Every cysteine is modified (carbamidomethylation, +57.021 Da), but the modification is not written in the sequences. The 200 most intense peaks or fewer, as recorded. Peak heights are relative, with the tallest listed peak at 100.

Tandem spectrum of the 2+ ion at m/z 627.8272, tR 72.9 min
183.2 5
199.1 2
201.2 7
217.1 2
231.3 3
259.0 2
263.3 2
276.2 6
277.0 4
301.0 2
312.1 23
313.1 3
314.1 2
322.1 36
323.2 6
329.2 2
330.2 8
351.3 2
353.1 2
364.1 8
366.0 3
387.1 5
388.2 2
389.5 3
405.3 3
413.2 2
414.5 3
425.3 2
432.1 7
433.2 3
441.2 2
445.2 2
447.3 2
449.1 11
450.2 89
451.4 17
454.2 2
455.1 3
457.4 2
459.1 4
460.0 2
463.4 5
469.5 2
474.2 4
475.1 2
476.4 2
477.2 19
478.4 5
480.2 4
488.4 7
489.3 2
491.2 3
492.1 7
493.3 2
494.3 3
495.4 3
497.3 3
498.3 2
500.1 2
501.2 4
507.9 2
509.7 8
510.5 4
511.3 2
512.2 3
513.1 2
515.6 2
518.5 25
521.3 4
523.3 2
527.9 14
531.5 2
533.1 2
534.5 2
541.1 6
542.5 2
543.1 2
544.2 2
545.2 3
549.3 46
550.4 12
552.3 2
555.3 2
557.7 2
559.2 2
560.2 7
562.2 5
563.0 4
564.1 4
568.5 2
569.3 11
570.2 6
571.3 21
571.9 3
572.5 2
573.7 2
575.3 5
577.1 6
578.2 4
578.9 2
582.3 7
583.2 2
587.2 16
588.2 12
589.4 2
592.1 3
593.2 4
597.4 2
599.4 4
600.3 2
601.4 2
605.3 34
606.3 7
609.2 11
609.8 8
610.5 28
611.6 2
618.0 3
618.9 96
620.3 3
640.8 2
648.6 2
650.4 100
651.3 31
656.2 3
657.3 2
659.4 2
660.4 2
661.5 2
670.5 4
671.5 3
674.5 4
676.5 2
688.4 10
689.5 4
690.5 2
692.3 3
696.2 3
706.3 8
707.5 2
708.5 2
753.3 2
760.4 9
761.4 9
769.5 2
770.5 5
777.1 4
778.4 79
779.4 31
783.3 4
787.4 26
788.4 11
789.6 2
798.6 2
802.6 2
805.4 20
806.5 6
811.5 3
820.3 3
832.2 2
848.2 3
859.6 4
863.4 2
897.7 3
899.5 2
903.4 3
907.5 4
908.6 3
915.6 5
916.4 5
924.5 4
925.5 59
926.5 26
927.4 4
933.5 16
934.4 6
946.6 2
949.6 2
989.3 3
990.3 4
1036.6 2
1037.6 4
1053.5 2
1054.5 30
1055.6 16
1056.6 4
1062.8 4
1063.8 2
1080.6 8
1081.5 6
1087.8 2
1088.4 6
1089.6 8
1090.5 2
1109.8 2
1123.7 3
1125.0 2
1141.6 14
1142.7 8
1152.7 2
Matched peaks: 650.4 = y5 | 618.9 = precursor-H2O++ | 450.2 = y3 | 778.4 = y6 | 925.5 = y7 | 549.3 = y4 | 322.1 = y2 | 605.3 = b5 | 779.4 = y6 isotope | 651.3 = y5 isotope | 1054.5 = y8 | 926.5 = y7 isotope | 787.4 = b7-H2O | 312.1 = b3-H2O | 571.3 = y9++ | 805.4 = b7 | 477.2 = b4 | 933.5 = b8 | 1055.6 = y8 isotope | 587.2 = b5-H2O | 527.9 = y8++ | 1141.6 = y9 | 550.4 = y4 isotope | 761.4 = y6-NH3 | 760.4 = y6-H2O | 1080.6 = b9 | 330.2 = b3 | 1142.7 = y9 isotope | 706.3 = b6 | 606.3 = b5 isotope | 201.2 = b2 | 934.4 = b8 isotope | 806.5 = b7 isotope | 1081.5 = b9 isotope | 916.4 = b8-NH3 | 183.2 = b2-H2O | 907.5 = y7-H2O | 707.5 = b6 isotope
Rank 1: ISEFQTVQFR [very high, 99%]
Modifications: none
Chemical formula: C57H87N15O17
Theoretical neutral mass: 1253.6404 Da
Bond coverage: 9 of 9
Source protein: Acyl-[acyl-carrier-protein] dehydrogenase MbtN (HNR31_003426, A0A7W0C004)
Position in protein: 277-286
Order taken from the database: none

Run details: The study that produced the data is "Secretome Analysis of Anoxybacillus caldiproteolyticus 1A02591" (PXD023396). This one is from Thermaerobacillus caldiproteolyticus. Secreted proteases of a thermophilic deep-sea hydrothermal vent bacterium were surveyed to understand its role in organic nitrogen degradation. The strain was grown in casein medium and the culture supernatant proteome was analysed in a single run. Recorded for this sample: strain: 1A02591; material: culture supernatant (secretome); medium: casein medium (0.3% casein, 0.2% yeast extract, artificial seawater, pH 7.5); time: 12 h growth at 55°C; extract: TCA/acetone precipitated proteins, trypsin digest; genome: JAEILW000000000. Digestion of the proteins employed trypsin. Mass spectrometer: LTQ Orbitrap Elite. Fragmentation method: CID. Fragment tolerance: 0.5 m/z.